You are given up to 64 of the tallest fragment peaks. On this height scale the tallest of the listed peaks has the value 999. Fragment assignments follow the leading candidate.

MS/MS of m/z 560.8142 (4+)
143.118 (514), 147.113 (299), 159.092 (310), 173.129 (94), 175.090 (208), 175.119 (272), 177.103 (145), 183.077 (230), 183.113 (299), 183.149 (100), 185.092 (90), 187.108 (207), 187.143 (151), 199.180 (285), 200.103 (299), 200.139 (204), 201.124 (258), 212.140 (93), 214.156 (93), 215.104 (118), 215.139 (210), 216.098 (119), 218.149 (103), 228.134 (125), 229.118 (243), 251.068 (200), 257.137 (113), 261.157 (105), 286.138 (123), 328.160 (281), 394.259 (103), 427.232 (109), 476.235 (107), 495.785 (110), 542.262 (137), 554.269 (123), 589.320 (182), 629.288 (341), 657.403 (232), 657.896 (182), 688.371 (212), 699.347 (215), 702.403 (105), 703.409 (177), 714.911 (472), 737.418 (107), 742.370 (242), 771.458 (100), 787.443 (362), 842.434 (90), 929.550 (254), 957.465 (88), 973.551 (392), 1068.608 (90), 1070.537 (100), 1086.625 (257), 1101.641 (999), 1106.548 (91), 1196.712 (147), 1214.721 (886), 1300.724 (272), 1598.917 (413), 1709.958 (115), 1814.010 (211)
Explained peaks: y1 +K 147.113; y6 688.371; y7 +V 787.443; y8 +K[Methyl] 929.550; y10 +TA 1101.641; y11 +L 1214.721; y12^2 +V 657.403; y13^2 +D 714.911; y14^2 +L 771.458; y15 +G 1598.917; y17 +SQ 1814.010; b2 +AQ 200.103; b3 +Q 328.160; b4 +V 427.232; b7 +SQG 699.347; y11-18 1196.712; y16-17 1709.958; b2-17 183.077; VS internal 187.108; LT-28 internal 187.143; QV-28 internal 200.139; LD-28 internal 201.124; AK[Methyl] internal 214.156; DV internal 215.104; LT internal 215.139; SQ internal 216.098; QV internal 228.134; LD internal 229.118; GLD internal 286.138
Matches:
1) AQQVSQGLDVLTAK[Methyl]VENAARK (prob. 0.90)
Molecular formula: C95H166N30O32 | Monoisotopic mass: 2239.2284 Da | Backbone bonds with an ion: 13 of 20 | Protein match: Vinculin (VCL, P18206) | Position in protein: 353-373 | Species: Homo sapiens | Neutral mass: 2239.228 Da | Order not fixed by the main ion series: A1-Q2, S5-Q6, T12-A13, E16-R20

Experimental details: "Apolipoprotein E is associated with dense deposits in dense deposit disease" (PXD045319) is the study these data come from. The sample originates from Homo sapiens. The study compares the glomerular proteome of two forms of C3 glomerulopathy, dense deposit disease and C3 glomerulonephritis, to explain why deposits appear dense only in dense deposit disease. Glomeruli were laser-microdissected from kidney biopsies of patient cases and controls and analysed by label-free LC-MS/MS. Experimental condition: material: laser-microdissected glomeruli (FFPE kidney biopsy); clinical group: C3 glomerulonephritis. Protease: trypsin.